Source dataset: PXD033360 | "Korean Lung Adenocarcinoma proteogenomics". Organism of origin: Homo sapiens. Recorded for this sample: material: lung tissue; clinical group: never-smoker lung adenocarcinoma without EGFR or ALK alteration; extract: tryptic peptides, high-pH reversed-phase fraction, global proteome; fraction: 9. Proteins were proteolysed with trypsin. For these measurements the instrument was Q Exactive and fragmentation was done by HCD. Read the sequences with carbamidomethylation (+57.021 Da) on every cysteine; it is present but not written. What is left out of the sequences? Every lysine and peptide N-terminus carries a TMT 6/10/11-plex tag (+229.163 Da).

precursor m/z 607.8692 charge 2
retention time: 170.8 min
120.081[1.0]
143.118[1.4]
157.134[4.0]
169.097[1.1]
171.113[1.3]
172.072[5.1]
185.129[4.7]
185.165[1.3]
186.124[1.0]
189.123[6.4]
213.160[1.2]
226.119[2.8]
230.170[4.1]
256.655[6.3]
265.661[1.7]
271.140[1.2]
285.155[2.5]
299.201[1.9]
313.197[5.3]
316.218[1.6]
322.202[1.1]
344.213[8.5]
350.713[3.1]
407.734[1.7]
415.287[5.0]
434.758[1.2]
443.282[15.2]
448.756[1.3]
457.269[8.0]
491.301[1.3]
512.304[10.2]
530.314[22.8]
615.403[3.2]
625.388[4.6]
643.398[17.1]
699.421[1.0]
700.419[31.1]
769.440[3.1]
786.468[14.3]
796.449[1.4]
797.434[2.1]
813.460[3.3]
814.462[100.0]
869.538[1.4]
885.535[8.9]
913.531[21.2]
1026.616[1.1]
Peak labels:
y2	189.123
b1	344.213
b2	443.282
b3	530.314
b4	643.398
b5	700.419
b6	814.462
b7	913.531
b8	1026.616
y2-H2O	171.113
b3-H2O	512.304
b4-H2O	625.388
b6-H2O	796.449
b6-NH3	797.434
a1	316.218
a2	415.287
a4	615.403
a6	786.468
a7	885.535
LA-CO internal	157.134
GN internal	172.072
LA internal	185.129
VL-CO internal	185.165
VL internal	213.160
GNV internal	271.140
LGN internal	285.155
tag ion	230.170
Rank 1: NVSLGNVLAV
How sure: 0.99
Also possible: -
Formula: C51[13C]4H96N13[15N]O16 | Mass error: +0.4 ppm | Cleavages seen: 8 of 9 | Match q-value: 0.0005 | Species: Homo sapiens | Measured neutral mass: 1213.724 Da | Peptide ends: one end was not made by the enzyme